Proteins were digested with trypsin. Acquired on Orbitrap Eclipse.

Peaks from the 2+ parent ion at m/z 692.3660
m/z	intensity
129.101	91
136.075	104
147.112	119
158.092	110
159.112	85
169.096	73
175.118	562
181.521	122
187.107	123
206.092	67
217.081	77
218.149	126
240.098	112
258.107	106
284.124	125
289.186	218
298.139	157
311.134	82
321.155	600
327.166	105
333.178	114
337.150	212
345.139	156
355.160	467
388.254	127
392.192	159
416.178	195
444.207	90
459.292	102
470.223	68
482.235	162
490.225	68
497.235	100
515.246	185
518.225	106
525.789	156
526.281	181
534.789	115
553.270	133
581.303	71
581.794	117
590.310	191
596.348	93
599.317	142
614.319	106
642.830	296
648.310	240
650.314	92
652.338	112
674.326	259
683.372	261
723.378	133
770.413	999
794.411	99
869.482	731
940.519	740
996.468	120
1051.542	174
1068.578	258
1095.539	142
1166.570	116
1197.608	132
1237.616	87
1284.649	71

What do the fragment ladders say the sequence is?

The neutral mass calculated from the precursor m/z 692.3660 and charge 2+ is 1382.717 Da.

The y series goes from the C-terminus, and its starting value is water plus a proton (19.018):
y1 147.112: +128.094 = K
y2 218.149: +71.037 = A
y3 289.186: +71.037 = A
y4 388.254: +99.068 = V
y5 459.292: +71.038 = A
y6 596.348: +137.056 = H
y8 770.413: +174.065 = perhaps S + S
y9 869.482: +99.069 = V
y10 940.519: +71.037 = A
y11 1068.578: +128.059 = Q
y12 1197.608: +129.030 = E
y13 1284.649: +87.041 = S
Subtract the last y ion from the whole peptide (MH+): 99.08 = V

Stepping through the b ions from the N-terminus, beginning from a proton (1.007):
b2 187.107: +186.100 = a mass that would fit S + V
b4 444.207: +257.100 = a mass that would fit A + W, or C(+57.02) + P, or E + Q
b5 515.246: +71.039 = A
b6 614.319: +99.073 = V
b? 996.468: +382.149 = a stretch of undetermined residues
b? 1095.539: +99.071 = V
b? 1166.570: +71.031 = A
b? 1237.616: +71.046 = A
The last b ion falls 128.10 short of MH+ minus water, which corresponds to K

From these steps alone: VSEQAV<gap 174.065>HAVAAK.

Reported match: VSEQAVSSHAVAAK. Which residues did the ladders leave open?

The gap of 174.065 is SS, calculated 174.064.
Whole peptide: calculated 1382.715 Da, measured 1382.717.

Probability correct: 0.99
Matched peaks: 129.101 y1-H2O | 147.112 y1 | 159.112 a2 | 169.096 b2-H2O | 187.107 b2 | 217.081 SE internal | 218.149 y2 | 240.098 EQ-H2O internal | 258.107 EQ internal | 289.186 y3 | 298.139 b3-H2O | 345.139 SEQ internal | 388.254 y4 | 416.178 SEQA internal | 444.207 b4 | 459.292 y5 | 490.225 b10-NH3 2+ | 497.235 b5-H2O | 515.246 b5 | 525.789 y11-H2O 2+ | 526.281 y11-NH3 2+ | 534.789 y11 2+ | 590.310 y12-H2O 2+ | 596.348 y6 | 599.317 y12 2+ | 614.319 b6 | 642.830 y13 2+ | 770.413 y8 | 869.482 y9 | 940.519 y10 | 996.468 b10 | 1051.542 y11-NH3 | 1068.578 y11 | 1095.539 b11 | 1166.570 b12 | 1197.608 y12 | 1237.616 b13 | 1284.649 y13